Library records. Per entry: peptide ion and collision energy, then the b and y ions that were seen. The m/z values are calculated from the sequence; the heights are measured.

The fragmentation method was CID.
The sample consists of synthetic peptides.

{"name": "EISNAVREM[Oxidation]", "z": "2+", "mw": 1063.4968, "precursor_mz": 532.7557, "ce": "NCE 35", "ions": [[166.053,3,"y1"],[243.134,7,"b2"],[295.096,11,"y2"],[330.166,1,"b3"],[368.176,3,"y6^2+"],[411.692,18,"y7^2+"],[444.209,2,"b4"],[451.197,100,"y3"],[468.234,4,"y8^2+"],[515.246,37,"b5"],[550.265,66,"y4"],[614.314,11,"b6"],[621.302,22,"y5"],[735.345,11,"y6"],[770.416,9,"b7"],[822.377,36,"y7"],[899.458,5,"b8"]]}

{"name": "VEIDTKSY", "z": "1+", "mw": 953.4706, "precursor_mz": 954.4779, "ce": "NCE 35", "ions": [[342.202,2,"b3"],[397.208,10,"y3"],[457.229,7,"b4"],[498.256,15,"y4"],[558.277,33,"b5"],[613.283,9,"y5"],[686.372,30,"b6"],[726.367,27,"y6"],[773.404,100,"b7"],[855.409,2,"y7"]]}

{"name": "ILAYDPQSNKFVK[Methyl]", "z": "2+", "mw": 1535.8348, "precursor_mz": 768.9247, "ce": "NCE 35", "ions": [[227.175,4,"b2"],[298.213,6,"b3"],[407.265,3,"y3"],[461.276,1,"b4"],[481.277,34,"y8^2+"],[535.360,1,"y4"],[538.790,7,"y9^2+"],[576.303,16,"b5"],[620.322,13,"y10^2+"],[649.403,3,"y5"],[655.841,46,"y11^2+"],[712.383,13,"y12^2+"],[736.435,11,"y6"],[801.414,2,"b7"],[864.494,2,"y7"],[961.547,100,"y8"],[1076.573,22,"y9"],[1130.584,1,"b10"],[1239.637,8,"y10"],[1310.674,11,"y11"],[1376.721,5,"b12"]]}

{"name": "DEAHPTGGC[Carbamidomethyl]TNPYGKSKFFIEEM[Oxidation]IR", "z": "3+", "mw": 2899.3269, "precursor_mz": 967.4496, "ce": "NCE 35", "ions": [[435.238,1,"y3"],[453.173,11,"b4"],[564.281,3,"y4"],[658.339,1,"y10^2+"],[693.324,3,"y5"],[806.408,3,"y6"],[836.855,3,"b16^2+"],[880.956,8,"y14^2+"],[900.902,10,"b17^2+"],[925.347,1,"b9"],[937.977,3,"y15^2+"],[953.476,5,"y7"],[988.501,1,"y16^2+"],[1047.971,3,"b19^2+"],[1097.027,2,"y18^2+"],[1100.544,11,"y8"],[1104.513,3,"b20^2+"],[1125.538,6,"y19^2+"],[1140.438,6,"b11"],[1169.034,4,"b21^2+"],[1176.062,3,"y20^2+"],[1224.588,100,"y21^2+"],[1228.639,3,"y9"],[1233.555,2,"b22^2+"],[1293.117,1,"y22^2+"],[1315.672,5,"y10"],[1363.615,1,"b24^2+"],[1400.554,2,"b13"],[1457.575,1,"b14"],[1500.788,1,"y12"]]}

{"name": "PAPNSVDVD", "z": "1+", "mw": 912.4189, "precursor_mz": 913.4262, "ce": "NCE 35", "ions": [[380.193,11,"b4"],[467.225,6,"b5"],[566.293,9,"b6"],[681.320,36,"b7"],[745.336,100,"y7"],[780.389,49,"b8"],[816.373,3,"y8"]]}

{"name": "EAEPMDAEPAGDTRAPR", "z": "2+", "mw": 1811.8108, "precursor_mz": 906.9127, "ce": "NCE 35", "ions": [[343.209,4,"y3"],[470.752,32,"y9^2+"],[558.223,4,"b5"],[570.791,100,"y11^2+"],[600.358,60,"y5"],[628.305,4,"y12^2+"],[673.250,6,"b6"],[742.352,68,"y14^2+"],[744.287,4,"b7"],[772.406,2,"y7"],[806.873,2,"y15^2+"],[842.391,30,"y16^2+"],[843.443,20,"y8"],[873.329,12,"b8"],[940.496,14,"y9"],[1140.576,14,"y11"],[1213.468,8,"b12"]]}

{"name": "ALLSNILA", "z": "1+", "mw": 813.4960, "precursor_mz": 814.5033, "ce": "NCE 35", "ions": [[298.213,1,"b3"],[499.287,11,"b5"],[517.298,3,"y5"],[612.372,100,"b6"],[630.382,5,"y6"],[725.456,57,"b7"]]}